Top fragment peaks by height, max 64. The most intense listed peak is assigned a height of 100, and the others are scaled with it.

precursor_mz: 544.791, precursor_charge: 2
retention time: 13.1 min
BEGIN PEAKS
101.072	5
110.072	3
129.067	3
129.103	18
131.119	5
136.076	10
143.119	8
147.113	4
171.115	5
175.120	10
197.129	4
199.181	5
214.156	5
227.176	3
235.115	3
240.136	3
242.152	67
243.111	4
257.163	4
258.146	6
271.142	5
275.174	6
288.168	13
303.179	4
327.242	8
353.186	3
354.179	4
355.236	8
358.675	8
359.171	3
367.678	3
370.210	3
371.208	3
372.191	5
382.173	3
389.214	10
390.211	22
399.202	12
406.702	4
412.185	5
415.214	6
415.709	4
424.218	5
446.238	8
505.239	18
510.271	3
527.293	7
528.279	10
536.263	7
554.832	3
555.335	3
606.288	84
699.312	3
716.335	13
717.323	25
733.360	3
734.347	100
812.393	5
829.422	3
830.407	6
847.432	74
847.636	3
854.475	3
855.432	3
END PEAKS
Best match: AGILQTDSQR, probability 99%
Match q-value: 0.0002
Peak labels: 175.120: y(1), 303.179: y(2), 390.211: y(3), 505.239: y(4), 606.288: y(5), 734.347: y(6), 367.678: y(6)^2+, 847.432: y(7), 424.218: y(7)^2+, 129.067: b(2), 242.152: b(3), 355.236: b(4), 716.335: y(6)-18, 717.323: y(6)-17, 358.675: y(6)-18^2+, 829.422: y(7)-18, 830.407: y(7)-17, 415.214: y(7)-18^2+, 415.709: y(7)-17^2+, 101.072: a(2), 214.156: a(3), 327.242: a(4), 143.119: GI-28 internal, 171.115: GI internal, 199.181: IL-28 internal, 227.176: IL internal

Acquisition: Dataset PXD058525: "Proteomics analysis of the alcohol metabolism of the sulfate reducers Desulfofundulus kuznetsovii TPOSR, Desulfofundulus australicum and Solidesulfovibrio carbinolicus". Sample conditions: material: cells; genotype: wild type; treatment: electron donor: ethanol; dose: 20 mM; medium: sulfate basal medium with cobalt and vitamin B12; time: mid-exponential phase. Enzyme used for proteolysis: trypsin. Precursors were fragmented using HCD; instrument: Orbitrap Exploris 480.